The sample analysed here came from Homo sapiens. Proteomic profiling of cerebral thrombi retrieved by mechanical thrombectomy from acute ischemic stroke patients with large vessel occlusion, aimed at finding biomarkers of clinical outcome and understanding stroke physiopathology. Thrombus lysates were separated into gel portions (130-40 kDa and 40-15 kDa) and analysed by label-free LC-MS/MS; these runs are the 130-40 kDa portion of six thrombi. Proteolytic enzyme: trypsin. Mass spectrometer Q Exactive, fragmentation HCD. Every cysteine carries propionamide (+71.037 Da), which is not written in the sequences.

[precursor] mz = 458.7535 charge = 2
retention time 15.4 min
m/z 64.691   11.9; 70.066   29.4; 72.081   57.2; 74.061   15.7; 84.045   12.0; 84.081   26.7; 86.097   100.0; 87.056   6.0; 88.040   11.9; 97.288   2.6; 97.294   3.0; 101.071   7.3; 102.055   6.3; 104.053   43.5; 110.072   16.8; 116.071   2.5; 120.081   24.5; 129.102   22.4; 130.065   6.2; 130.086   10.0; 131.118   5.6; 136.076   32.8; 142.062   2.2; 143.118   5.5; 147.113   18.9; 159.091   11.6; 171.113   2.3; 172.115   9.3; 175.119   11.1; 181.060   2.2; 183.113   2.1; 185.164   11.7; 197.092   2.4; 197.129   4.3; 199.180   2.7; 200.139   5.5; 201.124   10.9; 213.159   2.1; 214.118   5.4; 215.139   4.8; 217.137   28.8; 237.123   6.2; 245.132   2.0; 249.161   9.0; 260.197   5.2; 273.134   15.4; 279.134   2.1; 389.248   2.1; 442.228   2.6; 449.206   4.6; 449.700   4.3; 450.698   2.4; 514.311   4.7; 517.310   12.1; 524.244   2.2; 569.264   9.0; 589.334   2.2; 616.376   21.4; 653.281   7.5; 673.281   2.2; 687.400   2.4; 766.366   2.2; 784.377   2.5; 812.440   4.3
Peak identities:
72.08 → V immonium
74.06 → T immonium
84.05 → Q-NH3 immonium
86.10 → L/I immonium
87.06 → a1+
101.07 → Q immonium
159.09 → W immonium
175.12 → y1+
273.13 → a2+
389.25 → y3+
517.31 → y4+
616.38 → y5+
First choice: NWVQTLR - 50% or something unlisted - 50%